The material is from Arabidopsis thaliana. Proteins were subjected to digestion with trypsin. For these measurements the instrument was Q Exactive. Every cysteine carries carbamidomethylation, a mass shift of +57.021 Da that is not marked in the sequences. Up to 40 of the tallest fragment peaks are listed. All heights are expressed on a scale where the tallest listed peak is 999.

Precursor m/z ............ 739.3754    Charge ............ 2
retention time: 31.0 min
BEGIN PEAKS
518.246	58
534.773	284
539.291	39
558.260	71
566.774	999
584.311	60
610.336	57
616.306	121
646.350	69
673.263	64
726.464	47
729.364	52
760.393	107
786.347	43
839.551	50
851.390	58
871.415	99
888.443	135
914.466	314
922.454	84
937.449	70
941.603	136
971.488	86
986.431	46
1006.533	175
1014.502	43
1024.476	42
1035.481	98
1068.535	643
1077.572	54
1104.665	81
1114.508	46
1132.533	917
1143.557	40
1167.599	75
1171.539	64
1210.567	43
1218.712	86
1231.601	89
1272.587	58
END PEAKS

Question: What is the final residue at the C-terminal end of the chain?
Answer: K, that is, lysine.

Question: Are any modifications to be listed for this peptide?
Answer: The answer is yes: oxidation on M5.

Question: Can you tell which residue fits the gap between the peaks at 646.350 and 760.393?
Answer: The gap equals 114.043 and corresponds to asparagine (N), which has a residue mass of 114.043.

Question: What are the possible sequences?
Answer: FVVPM[Oxidation]QNGELEAK
Probability correct: 0.99
Not ruled out: nothing close

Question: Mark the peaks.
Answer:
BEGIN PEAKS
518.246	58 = y9++
534.773	284 = y10-CH4SO++
539.291	39 = ?
558.260	71 = y10-NH3++
566.774	999 = y10++
584.311	60 = y11-CH4SO++
610.336	57 = ?
616.306	121 = y11++
646.350	69 = y6+
673.263	64 = internal PM[Oxidation]QNGE
726.464	47 = ?
729.364	52 = ?
760.393	107 = y7+
786.347	43 = ?
839.551	50 = ?
851.390	58 = ?
871.415	99 = b8-H2O+
888.443	135 = y8+
914.466	314 = ?
922.454	84 = ?
937.449	70 = ?
941.603	136 = ?
971.488	86 = y9-CH4SO+
986.431	46 = ?
1006.533	175 = ?
1014.502	43 = ?
1024.476	42 = ?
1035.481	98 = y9+
1068.535	643 = y10-CH4SO+
1077.572	54 = ?
1104.665	81 = ?
1114.508	46 = ?
1132.533	917 = y10+
1143.557	40 = ?
1167.599	75 = y11-CH4SO+
1171.539	64 = ?
1210.567	43 = ?
1218.712	86 = ?
1231.601	89 = y11+
1272.587	58 = ?
END PEAKS

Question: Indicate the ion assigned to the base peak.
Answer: The peak at m/z 566.774 is assigned to y10++, which represents the last 10 residues (PMQNGELEAK), charge 2+.